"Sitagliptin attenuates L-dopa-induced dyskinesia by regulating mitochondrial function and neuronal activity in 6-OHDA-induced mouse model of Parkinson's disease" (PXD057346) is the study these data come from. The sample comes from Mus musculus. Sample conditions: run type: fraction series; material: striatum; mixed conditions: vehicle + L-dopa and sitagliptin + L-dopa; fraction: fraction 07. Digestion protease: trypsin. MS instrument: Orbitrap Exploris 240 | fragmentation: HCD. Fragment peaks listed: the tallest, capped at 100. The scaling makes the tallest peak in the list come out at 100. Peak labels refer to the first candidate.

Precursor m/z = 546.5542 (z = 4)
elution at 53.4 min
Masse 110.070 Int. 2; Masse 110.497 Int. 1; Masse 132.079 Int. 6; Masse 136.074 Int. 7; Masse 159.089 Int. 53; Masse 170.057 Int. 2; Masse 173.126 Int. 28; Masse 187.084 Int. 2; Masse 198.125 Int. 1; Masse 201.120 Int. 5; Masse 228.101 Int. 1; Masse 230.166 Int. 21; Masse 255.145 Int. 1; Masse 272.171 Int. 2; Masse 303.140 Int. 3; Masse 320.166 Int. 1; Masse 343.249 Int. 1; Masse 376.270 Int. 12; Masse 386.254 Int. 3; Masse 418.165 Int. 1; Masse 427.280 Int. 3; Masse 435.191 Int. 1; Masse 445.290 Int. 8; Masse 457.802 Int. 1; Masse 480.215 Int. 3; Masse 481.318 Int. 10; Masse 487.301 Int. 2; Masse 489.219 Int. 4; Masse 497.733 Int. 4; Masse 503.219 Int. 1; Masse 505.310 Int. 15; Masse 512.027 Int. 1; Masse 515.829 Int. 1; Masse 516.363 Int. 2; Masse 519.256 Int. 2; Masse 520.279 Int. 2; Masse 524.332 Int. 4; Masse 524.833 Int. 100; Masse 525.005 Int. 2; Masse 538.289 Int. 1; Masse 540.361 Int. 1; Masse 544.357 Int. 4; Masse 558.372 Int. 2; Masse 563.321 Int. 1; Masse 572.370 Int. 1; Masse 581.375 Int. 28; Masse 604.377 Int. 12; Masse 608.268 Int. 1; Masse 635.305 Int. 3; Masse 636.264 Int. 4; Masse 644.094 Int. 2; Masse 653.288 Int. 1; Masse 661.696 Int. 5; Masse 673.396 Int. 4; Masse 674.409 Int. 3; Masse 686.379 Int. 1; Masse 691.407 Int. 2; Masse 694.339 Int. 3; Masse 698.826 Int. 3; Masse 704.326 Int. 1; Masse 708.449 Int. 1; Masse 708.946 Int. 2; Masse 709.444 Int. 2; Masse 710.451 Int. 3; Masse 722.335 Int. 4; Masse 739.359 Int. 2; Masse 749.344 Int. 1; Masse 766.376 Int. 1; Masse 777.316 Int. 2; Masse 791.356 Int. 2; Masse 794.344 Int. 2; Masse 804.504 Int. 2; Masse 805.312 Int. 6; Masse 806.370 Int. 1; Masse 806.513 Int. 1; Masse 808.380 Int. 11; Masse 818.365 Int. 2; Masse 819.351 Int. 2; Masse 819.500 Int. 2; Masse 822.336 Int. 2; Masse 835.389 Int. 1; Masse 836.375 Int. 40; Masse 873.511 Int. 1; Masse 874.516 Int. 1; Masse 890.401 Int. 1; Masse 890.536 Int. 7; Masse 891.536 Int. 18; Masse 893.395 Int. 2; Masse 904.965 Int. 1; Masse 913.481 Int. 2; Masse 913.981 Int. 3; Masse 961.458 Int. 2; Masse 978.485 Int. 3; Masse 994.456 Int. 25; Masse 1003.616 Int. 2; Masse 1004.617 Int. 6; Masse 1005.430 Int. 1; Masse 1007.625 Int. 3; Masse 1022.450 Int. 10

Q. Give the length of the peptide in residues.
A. 14 amino acid residues.

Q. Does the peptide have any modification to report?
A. Yes. The peptide carries the following: a TMT 6/10/11-plex tag on K11 and a TMT 6/10/11-plex tag on K14.

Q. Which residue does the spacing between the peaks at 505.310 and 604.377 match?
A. That is a gap of 99.067, so it matches valine (V) (residue mass 99.068).

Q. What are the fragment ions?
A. {"524.833": "y5++", "159.089": "immonium W", "836.375": "b7+", "173.126": "a2+", "581.375": "y6++", "994.456": "a8+", "230.166": "tag ion", "505.310": "y2+", "376.270": "y1+", "604.377": "y3+", "808.380": "a7+", "1022.450": "b8+", "481.318": "y4++", "445.290": "int. SK[TMT6plex]", "136.074": "immonium Y", "661.696": "y12+++", "201.120": "b2+", "544.357": "int. SK[TMT6plex]V", "673.396": "int. SK[TMT6plex]VE", "722.335": "b6+", "674.409": "y7++", "635.305": "b5+", "694.339": "a6+", "427.280": "int. SK[TMT6plex]-H2O", "558.372": "int. ISK[TMT6plex]", "819.351": "b7-NH3+", "818.365": "b7-H2O+", "520.279": "b4+", "487.301": "y2-H2O+", "572.370": "y6-H2O++", "503.219": "b8-NH3++", "320.166": "int. YR", "704.326": "b6-H2O+", "515.829": "y5-H2O++", "435.191": "int. YRD", "1005.430": "b8-NH3+", "540.361": "int. ISK[TMT6plex]-H2O"}

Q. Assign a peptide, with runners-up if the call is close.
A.
  SLYRDSNWISK[TMT6plex]VEK[TMT6plex]: firm, 99%

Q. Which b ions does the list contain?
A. b2, b4, b5, b6, b7 and b8.

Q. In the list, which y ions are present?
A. y1, y2, y3, y4, y5, y6, y7 and y12.